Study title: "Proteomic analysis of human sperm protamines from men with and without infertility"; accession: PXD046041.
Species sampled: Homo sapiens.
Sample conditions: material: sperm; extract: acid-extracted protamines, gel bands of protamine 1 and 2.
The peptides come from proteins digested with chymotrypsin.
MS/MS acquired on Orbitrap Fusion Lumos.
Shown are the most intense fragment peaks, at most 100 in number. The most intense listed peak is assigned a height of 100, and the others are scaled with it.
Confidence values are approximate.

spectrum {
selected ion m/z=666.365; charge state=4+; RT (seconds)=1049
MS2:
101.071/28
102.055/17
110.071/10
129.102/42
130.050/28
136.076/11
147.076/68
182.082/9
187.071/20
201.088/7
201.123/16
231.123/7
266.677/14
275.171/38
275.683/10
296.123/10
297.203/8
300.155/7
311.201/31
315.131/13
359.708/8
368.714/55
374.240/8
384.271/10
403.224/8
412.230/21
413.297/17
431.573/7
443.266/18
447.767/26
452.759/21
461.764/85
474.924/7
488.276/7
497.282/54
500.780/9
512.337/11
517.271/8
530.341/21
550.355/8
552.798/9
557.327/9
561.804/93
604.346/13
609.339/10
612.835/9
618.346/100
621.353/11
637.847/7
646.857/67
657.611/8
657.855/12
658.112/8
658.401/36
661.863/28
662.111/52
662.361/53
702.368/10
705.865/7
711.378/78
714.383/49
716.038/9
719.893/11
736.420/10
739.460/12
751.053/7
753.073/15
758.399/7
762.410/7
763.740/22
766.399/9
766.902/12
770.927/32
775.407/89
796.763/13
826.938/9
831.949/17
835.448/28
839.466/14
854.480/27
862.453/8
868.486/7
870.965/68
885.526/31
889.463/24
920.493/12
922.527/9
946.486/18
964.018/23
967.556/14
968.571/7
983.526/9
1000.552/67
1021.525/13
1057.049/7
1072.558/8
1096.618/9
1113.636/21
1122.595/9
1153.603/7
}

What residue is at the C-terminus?
Glutamine (Q).

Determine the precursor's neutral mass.
2661.431 Da, i.e. (m/z − 1.00728) × 4.

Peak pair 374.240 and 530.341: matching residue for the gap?
A gap of 156.101 fits arginine (R), residue mass 156.101.

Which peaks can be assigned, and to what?
101.07 → imm(Q)
102.06 → imm(E)
110.07 → imm(H)
130.05 → y1-NH3
147.08 → y1
187.07 → AD internal
201.09 → AE internal
266.68 → b4-H2O^2
275.17 → y2
275.68 → b4^2
300.16 → VAE internal
311.20 → b5^2
315.13 → GEQ internal
359.71 → b6-H2O^2
368.71 → b6^2
374.24 → y3
384.27 → RVK internal
403.22 → b7-H2O^2
412.23 → b7^2
413.30 → b3
431.57 → b12^3
443.27 → y7^2
452.76 → b8-H2O^2
461.76 → b8^2
488.28 → b9-H2O^2
497.28 → b9^2
500.78 → y8^2
517.27 → b14^3
530.34 → y4
550.36 → b4
552.80 → b10-H2O^2
557.33 → y9^2
561.80 → b10^2
609.34 → b11-H2O^2
612.84 → y10-NH3^2
618.35 → b11^2
621.35 → y10^2
637.85 → b12-H2O^2
646.86 → b12^2
658.40 → y5
661.86 → precursor-H2O^4
662.11 → precursor-NH3^4
662.36 → precursor-NH3^4 iso1
702.37 → b13-H2O^2
705.87 → y12-NH3^2
711.38 → b13^2
714.38 → y12^2
736.42 → b6
762.41 → y13-NH3^2
763.74 → b20^3
766.40 → b14-H2O^2
766.90 → b14-H2O^2 iso1
770.93 → y13^2
775.41 → b14^2
796.76 → b21^3
826.94 → y14-NH3^2
831.95 → b15^2
835.45 → y14^2
839.47 → b22^3
862.45 → y15-NH3^2
870.97 → y15^2
885.53 → y7
889.46 → b16^2
920.49 → y16^2
922.53 → b8
946.49 → b17^2
964.02 → y17^2
983.53 → y8-NH3
1000.55 → y8
1021.53 → y18^2
1057.05 → y19^2
1096.62 → y9-NH3
1113.64 → y9
1122.60 → b10

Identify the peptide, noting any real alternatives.
#1 RKKHADSVAELGEQIDNLQRVKQ [98%]

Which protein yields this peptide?
Myosin-2 (MYH2, Q9UKX2), residues 1199 to 1221 (not unique: other genes encoding it, 4).

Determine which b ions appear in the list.
b3, b4, b5, b6, b7, b8, b9, b10, b11, b12, b13, b14, b15, b16, b17, b20, b21 and b22.

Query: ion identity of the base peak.
Ion: b11^2. m/z: 618.346. Corresponds to the first 11 residues (RKKHADSVAEL), charge 2+.